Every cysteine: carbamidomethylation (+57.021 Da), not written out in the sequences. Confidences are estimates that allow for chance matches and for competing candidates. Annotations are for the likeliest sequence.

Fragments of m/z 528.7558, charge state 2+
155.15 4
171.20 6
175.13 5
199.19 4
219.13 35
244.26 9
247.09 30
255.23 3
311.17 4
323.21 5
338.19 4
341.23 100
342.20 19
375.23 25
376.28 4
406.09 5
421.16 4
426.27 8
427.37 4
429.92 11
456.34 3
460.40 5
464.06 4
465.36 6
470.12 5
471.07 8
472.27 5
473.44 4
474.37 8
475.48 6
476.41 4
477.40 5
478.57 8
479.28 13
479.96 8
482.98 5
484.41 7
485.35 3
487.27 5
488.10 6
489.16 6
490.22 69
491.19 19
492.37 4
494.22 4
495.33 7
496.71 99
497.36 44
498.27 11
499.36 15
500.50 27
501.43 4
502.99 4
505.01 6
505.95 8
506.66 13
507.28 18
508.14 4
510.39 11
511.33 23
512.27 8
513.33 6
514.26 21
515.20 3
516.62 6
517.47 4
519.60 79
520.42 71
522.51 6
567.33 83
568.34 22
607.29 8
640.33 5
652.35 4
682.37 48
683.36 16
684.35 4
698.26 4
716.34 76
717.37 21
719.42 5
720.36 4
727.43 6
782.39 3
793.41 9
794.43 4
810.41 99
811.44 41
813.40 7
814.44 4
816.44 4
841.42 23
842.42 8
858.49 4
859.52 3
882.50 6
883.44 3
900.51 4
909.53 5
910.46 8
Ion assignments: 244.26 y2 +PK | 341.23 y3 +P | 567.33 y5 +PE | 682.37 y6 +D | 810.41 y7 +Q | 909.53 y8 +V | 247.09 b2 +M[Oxidation]V | 375.23 b3 +Q | 490.22 b4 +D | 716.34 b6 +PE | 813.40 b7 +P | 910.46 b8 +P | 323.21 y3-H2O | 793.41 y7-NH3 | 698.26 b6-H2O | 219.13 a2 | 519.60 precursor-H2O++ | 376.28 b3 isotope | 491.19 b4 isotope | 568.34 y5 isotope | 683.36 y6 isotope | 717.37 b6 isotope | 794.43 y7-NH3 isotope | 811.44 y7 isotope | 814.44 b7 isotope
Hits:
#1 M[Oxidation]VQDPEPPK: 0.99
Mods: oxidation on M1
Molecular formula: C45H73N11O16S
Precursor mass error: +1.2 ppm
Cleavages seen: 7 of 8
Measured neutral mass: 1055.497 Da

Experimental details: The sample: run type: standard; material: synthetic tryptic peptide pool. Note that the data were acquired on Orbitrap Fusion ETD with CID fragmentation. Fragment tolerance: 0.5 m/z. These are synthetic peptides, not a digest.